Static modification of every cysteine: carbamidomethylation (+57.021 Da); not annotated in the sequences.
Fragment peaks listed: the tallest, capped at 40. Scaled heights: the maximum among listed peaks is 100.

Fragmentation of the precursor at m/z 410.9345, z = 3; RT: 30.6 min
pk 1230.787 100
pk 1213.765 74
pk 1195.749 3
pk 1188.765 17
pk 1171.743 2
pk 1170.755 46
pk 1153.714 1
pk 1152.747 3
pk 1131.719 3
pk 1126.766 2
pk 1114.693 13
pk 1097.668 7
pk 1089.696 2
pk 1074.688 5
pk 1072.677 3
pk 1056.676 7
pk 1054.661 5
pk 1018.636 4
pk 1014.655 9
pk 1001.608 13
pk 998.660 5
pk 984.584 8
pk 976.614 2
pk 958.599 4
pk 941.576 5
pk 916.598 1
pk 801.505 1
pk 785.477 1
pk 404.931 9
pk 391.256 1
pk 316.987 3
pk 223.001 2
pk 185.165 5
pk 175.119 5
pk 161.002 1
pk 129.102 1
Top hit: VIYRIRVRR (secure)
Error: -1.3 ppm
Intensity explained: 43%
Protein match: Large ribosomal subunit protein eL15 (RPL15, P61313)
Protein positions: 60-68
Observed mass: 1229.782 Da
Fragment ions:
- 175.119: y1
- 1018.636: y7
- 1131.719: y8
- 801.505: b6
- 1056.676: b8
- 1001.608: y7-NH3
- 1114.693: y8-NH3
- 185.165: a2
- 404.931: prec-H2O+++
- 1230.787: prec

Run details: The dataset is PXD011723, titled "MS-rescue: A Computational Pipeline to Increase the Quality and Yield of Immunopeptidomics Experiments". The sample under study is from Homo sapiens. The peptides were analyzed without enzymatic digestion. Acquisition was done on Orbitrap Fusion Lumos.